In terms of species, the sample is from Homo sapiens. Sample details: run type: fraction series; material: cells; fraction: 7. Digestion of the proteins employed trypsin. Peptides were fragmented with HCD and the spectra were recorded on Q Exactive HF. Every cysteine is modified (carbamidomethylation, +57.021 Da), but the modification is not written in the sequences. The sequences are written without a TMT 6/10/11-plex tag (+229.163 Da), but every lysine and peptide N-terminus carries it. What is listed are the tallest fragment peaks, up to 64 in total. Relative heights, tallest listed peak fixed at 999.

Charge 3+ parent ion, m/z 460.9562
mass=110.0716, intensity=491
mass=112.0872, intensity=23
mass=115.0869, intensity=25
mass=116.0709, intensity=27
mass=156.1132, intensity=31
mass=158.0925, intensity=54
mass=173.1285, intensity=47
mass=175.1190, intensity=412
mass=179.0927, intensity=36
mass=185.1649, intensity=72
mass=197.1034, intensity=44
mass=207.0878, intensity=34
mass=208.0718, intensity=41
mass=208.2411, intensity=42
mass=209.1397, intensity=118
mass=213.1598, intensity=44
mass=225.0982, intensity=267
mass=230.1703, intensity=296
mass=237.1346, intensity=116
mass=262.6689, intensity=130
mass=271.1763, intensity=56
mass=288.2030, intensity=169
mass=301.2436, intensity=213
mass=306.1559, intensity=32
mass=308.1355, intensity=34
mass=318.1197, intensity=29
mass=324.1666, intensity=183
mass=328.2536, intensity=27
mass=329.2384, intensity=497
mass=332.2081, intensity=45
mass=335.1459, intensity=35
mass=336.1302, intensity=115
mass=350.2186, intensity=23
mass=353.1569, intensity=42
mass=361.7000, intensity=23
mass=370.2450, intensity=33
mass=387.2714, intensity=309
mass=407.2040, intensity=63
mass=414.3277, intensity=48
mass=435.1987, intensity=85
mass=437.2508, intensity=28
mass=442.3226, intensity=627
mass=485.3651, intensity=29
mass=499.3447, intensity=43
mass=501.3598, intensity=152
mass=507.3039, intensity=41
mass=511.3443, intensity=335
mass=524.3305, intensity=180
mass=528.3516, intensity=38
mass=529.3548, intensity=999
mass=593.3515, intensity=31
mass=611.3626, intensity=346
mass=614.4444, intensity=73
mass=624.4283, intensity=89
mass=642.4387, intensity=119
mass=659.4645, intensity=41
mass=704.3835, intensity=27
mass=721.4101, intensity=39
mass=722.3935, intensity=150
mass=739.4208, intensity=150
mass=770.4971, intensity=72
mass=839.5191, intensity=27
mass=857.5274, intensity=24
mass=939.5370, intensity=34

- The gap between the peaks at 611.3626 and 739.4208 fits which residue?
  The spacing comes out at 128.0582. That corresponds to glutamine (Q), residue mass 128.0586.

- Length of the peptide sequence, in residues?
  10 residues long.

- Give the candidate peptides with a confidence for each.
  VLSIQSHVIR (confidence 0.99)

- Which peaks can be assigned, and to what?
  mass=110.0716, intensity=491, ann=Imm-H
mass=112.0872, intensity=23, ann=Imm-R-NH3
mass=115.0869, intensity=25, ann=none
mass=116.0709, intensity=27, ann=none
mass=156.1132, intensity=31, ann=none
mass=158.0925, intensity=54, ann=y1-NH3
mass=173.1285, intensity=47, ann=none
mass=175.1190, intensity=412, ann=y1
mass=179.0927, intensity=36, ann=none
mass=185.1649, intensity=72, ann=internal VI-CO
mass=197.1034, intensity=44, ann=internal SH-CO
mass=207.0878, intensity=34, ann=internal SH-H2O
mass=208.0718, intensity=41, ann=none
mass=208.2411, intensity=42, ann=none
mass=209.1397, intensity=118, ann=internal HV-CO
mass=213.1598, intensity=44, ann=internal VI
mass=225.0982, intensity=267, ann=internal SH
mass=230.1703, intensity=296, ann=cleaved tag
mass=237.1346, intensity=116, ann=internal HV
mass=262.6689, intensity=130, ann=y4(2+)
mass=271.1763, intensity=56, ann=y2-NH3
mass=288.2030, intensity=169, ann=y2
mass=301.2436, intensity=213, ann=a1
mass=306.1559, intensity=32, ann=internal SHV-H2O
mass=308.1355, intensity=34, ann=none
mass=318.1197, intensity=29, ann=none
mass=324.1666, intensity=183, ann=internal SHV
mass=328.2536, intensity=27, ann=none
mass=329.2384, intensity=497, ann=b1
mass=332.2081, intensity=45, ann=none
mass=335.1459, intensity=35, ann=internal QSH-H2O
mass=336.1302, intensity=115, ann=none
mass=350.2186, intensity=23, ann=internal HVI
mass=353.1569, intensity=42, ann=internal QSH
mass=361.7000, intensity=23, ann=y6-NH3(2+)
mass=370.2450, intensity=33, ann=y3-NH3
mass=387.2714, intensity=309, ann=y3
mass=407.2040, intensity=63, ann=none
mass=414.3277, intensity=48, ann=a2
mass=435.1987, intensity=85, ann=none
mass=437.2508, intensity=28, ann=internal SHVI
mass=442.3226, intensity=627, ann=b2
mass=485.3651, intensity=29, ann=none
mass=499.3447, intensity=43, ann=none
mass=501.3598, intensity=152, ann=a3
mass=507.3039, intensity=41, ann=y4-NH3
mass=511.3443, intensity=335, ann=b3-H2O
mass=524.3305, intensity=180, ann=y4
mass=528.3516, intensity=38, ann=none
mass=529.3548, intensity=999, ann=b3
mass=593.3515, intensity=31, ann=y5-H2O
mass=611.3626, intensity=346, ann=y5
mass=614.4444, intensity=73, ann=a4
mass=624.4283, intensity=89, ann=b4-H2O
mass=642.4387, intensity=119, ann=b4
mass=659.4645, intensity=41, ann=none
mass=704.3835, intensity=27, ann=none
mass=721.4101, intensity=39, ann=y6-H2O
mass=722.3935, intensity=150, ann=y6-NH3
mass=739.4208, intensity=150, ann=y6
mass=770.4971, intensity=72, ann=b5
mass=839.5191, intensity=27, ann=b6-H2O
mass=857.5274, intensity=24, ann=b6
mass=939.5370, intensity=34, ann=y8

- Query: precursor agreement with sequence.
  Theoretical m/z 460.9557; mass error +1.2 ppm.

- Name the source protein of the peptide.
  Pyridoxal kinase (PDXK, O00764), residues 7 to 16.